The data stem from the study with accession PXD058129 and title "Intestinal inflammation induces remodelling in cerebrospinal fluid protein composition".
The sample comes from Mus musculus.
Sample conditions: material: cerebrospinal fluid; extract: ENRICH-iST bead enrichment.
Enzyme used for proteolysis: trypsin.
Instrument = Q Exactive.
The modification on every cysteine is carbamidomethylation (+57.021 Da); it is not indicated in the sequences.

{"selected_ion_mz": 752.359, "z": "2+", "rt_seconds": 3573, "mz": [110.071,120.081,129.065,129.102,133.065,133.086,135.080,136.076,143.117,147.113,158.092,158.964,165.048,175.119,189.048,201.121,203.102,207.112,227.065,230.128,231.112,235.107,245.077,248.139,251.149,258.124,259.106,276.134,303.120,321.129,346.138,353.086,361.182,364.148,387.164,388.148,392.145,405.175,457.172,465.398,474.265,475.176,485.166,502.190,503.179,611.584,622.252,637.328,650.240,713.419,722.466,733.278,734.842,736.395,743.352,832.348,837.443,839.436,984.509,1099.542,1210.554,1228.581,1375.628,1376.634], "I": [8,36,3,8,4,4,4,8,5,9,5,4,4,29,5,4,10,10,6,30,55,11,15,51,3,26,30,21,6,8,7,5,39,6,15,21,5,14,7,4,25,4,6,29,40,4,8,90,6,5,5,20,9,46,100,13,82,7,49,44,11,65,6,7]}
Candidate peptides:
1) QFEDFTVYLGER [high, 99%]
Mods: none; Formula: C69H98N16O22; Calculated monoisotopic mass: 1502.7042 Da; Explained intensity: 74%; Bonds covered: 9 of 11; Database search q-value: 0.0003
Ion assignments: {"120.081": "immonium F", "136.076": "immonium Y", "158.092": "y1-NH3", "175.119": "y1", "201.121": "internal-TV", "227.065": "internal-ED-H2O", "245.077": "internal-ED", "248.139": "a2", "258.124": "b2-H2O", "259.106": "b2-NH3", "276.134": "b2", "346.138": "internal-DFT-H2O", "361.182": "y3", "364.148": "internal-DFT", "387.164": "b3-H2O", "388.148": "b3-NH3", "392.145": "internal-FED", "405.175": "b3", "474.265": "y4", "502.190": "b4-H2O", "503.179": "b4-NH3", "637.328": "y5", "650.240": "b5-NH3", "736.395": "y6", "743.352": "precursor-H2O 2+", "837.443": "y7", "984.509": "y8", "1099.542": "y9", "1228.581": "y10"}